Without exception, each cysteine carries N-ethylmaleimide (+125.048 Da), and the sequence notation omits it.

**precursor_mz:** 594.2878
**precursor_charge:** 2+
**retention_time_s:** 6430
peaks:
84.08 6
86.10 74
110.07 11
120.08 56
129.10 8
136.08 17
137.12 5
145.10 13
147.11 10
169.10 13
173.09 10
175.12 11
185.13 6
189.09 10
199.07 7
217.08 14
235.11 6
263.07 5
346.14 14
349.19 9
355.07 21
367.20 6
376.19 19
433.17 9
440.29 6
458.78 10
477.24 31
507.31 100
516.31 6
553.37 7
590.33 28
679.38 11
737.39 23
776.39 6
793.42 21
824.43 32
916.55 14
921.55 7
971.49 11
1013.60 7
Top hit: DTFSFLTGSGR (very high)
Modifications: none
Theoretical neutral mass: 1186.5619 Da
Precursor error: -0.7 ppm
Bonds covered: 7 of 10
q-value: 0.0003
Species: Drosophila melanogaster
Order not shown by the fragments: D1-T2, G8-G10
Peak assignments: imm(L/I) = 86.10, imm(F) = 120.08, y1 = 175.12, a2 = 189.09, b2-H2O = 199.07, b2 = 217.08, internal-FS = 235.11, b3-H2O = 346.14, y4 = 376.19, b4-H2O = 433.17, y5 = 477.24, y6 = 590.33, y7 = 737.39, y8 = 824.43, y9 = 971.49

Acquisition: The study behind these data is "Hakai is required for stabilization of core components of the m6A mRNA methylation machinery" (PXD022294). Species of origin: Drosophila melanogaster. Experimental condition: strain: S2R+; material: cells; silac mix: Hakai knockdown (heavy) vs lacZ control knockdown (light), forward. Proteolysis: trypsin. Spectra from Q Exactive Plus, fragmentation method HCD.